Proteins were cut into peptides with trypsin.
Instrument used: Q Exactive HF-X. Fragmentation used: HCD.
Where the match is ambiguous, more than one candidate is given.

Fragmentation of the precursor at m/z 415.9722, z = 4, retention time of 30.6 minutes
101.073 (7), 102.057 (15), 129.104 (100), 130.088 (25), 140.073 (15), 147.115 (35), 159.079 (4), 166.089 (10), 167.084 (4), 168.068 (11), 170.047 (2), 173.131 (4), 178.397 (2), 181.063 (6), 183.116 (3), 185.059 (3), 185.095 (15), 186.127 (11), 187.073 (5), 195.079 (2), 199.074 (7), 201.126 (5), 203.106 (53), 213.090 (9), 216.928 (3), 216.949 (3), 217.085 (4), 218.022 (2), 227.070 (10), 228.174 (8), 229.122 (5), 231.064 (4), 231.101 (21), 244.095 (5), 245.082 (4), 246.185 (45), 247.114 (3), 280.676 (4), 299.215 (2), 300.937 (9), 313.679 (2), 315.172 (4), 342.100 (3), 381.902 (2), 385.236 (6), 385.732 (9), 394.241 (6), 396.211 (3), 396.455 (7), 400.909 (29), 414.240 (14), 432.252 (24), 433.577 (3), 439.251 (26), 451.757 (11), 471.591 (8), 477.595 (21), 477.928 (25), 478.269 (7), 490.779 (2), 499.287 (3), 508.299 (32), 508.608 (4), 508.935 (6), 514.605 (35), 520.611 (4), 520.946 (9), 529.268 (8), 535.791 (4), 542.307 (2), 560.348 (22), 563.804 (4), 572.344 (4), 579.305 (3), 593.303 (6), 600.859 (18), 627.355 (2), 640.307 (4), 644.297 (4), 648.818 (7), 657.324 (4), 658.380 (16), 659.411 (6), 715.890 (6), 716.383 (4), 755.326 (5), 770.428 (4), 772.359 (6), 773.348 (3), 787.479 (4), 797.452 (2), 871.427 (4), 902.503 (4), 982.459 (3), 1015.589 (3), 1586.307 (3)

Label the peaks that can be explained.
y1 at 147.115 | y2 at 246.185 | y4 at 432.252 | y5 at 560.348 | y5++ at 280.676 | y6 at 659.411 | y7 at 787.479 | y7++ at 394.241 | y8 at 902.503 | y8++ at 451.757 | y9 at 1015.589 | y9++ at 508.299 | y10++ at 572.344 | y10+++ at 381.902 | y11++ at 600.859 | y11+++ at 400.909 | y12++ at 658.380 | y12+++ at 439.251 | y13++ at 715.890 | y13+++ at 477.595 | y14+++ at 520.611 | b2 at 231.101 | y1-H2O at 129.104 | y1-NH3 at 130.088 | y2-H2O at 228.174 | y4-H2O at 414.240 | y7-H2O++ at 385.236 | y7-NH3++ at 385.732 | b2-H2O at 213.090 | a2 at 203.106 | GE-CO internal at 159.079 | GK internal at 186.127 | GE internal at 187.073 | LD-CO internal at 201.126 | ED-CO internal at 217.085 | ED-H2O internal at 227.070 | LD internal at 229.122 | DN[+0.9840] internal at 231.064 | DQ internal at 244.095 | ED internal at 245.082 | KGE internal at 315.172 | immonium Q at 101.073 | immonium E at 102.057 | y13+++ M+1 at 477.928

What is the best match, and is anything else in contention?
TEDN[+0.9840]GKLDQVKGEVK 0.98